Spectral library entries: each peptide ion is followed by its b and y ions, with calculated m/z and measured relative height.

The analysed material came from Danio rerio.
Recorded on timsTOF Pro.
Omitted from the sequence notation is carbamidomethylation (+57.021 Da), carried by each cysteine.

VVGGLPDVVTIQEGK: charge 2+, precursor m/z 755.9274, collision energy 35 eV
426.271:999 <b5>
313.187:496 <b4>
988.531:288 <y9>
1085.584:258 <y10>
461.235:188 <y4>
675.367:188 <y6>
523.324:184 <b6>
873.504:178 <y8>
256.166:171 <b3>
774.436:137 <y7>
638.351:134 <b7>
574.320:127 <y5>
737.419:121 <b8>
937.535:94 <b10>
1312.711:94 <y13>
333.177:90 <y3>
836.488:60 <b9>
1050.619:37 <b11>

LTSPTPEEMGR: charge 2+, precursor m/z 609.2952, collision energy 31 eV
718.319:999 <y6>
819.367:507 <y7>
621.266:436 <y5>
215.139:420 <b2>
363.181:373 <y3>
500.271:246 <b5>
1003.451:230 <y9>
492.223:198 <y4>
1104.499:174 <y10>
399.224:166 <b4>
232.140:151 <y2>
916.419:79 <y8>
986.450:79 <b9>

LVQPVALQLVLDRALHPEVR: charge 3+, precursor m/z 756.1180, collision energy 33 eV
773.447:999 <y13++>
341.218:847 <b3>
865.507:687 <y15++>
274.187:599 <y2>
546.799:576 <y9++>
963.568:496 <y17++>
652.875:464 <y11++>
1077.131:392 <y19++>
489.286:368 <y8++>
438.271:328 <b4>
603.341:296 <y10++>
637.342:296 <y5>
849.519:280 <b8>
500.283:256 <y4>
829.989:248 <y14++>
721.461:240 <b7>
915.041:232 <y16++>
537.340:208 <b5>
213.160:184 <b2>
997.083:168 <b18++>
1027.597:168 <y18++>
709.417:160 <y12++>
608.377:80 <b6>
1046.618:80 <b19++>
977.564:72 <y8>

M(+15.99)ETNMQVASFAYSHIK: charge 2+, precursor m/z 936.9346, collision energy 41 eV
1122.594:999 <y10>
952.489:948 <y8>
492.176:898 <b4>
378.133:728 <b3>
1023.526:728 <y9>
484.288:576 <y4>
921.380:559 <b8>
718.388:406 <y6>
647.351:390 <y5>
623.216:339 <b5>
850.343:339 <b7>
1250.653:322 <y11>
865.457:186 <y7>
751.275:152 <b6>

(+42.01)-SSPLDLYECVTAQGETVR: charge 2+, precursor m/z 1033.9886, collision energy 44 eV
542.246:999 <b5>
504.278:893 <y4>
314.135:705 <b3>
1412.647:635 <y12>
655.330:611 <b6>
561.299:588 <y5>
689.358:588 <y6>
960.511:540 <y9>
274.187:529 <y2>
818.393:423 <b7>
1249.584:411 <y11>
427.219:400 <b4>
760.395:364 <y7>
861.442:364 <y8>
375.235:235 <y3>
947.436:235 <b8>
1107.466:118 <b9>
1120.542:106 <y10>

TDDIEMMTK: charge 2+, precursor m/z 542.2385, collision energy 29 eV
639.284:999 <y5>
332.109:973 <b3>
510.241:956 <y4>
248.160:853 <y2>
982.422:836 <y8>
379.201:655 <y3>
752.368:655 <y6>
445.193:491 <b4>
867.395:431 <y7>
217.082:310 <b2>
705.276:190 <b6>
937.364:190 <b8>
836.316:86 <b7>
574.235:77 <b5>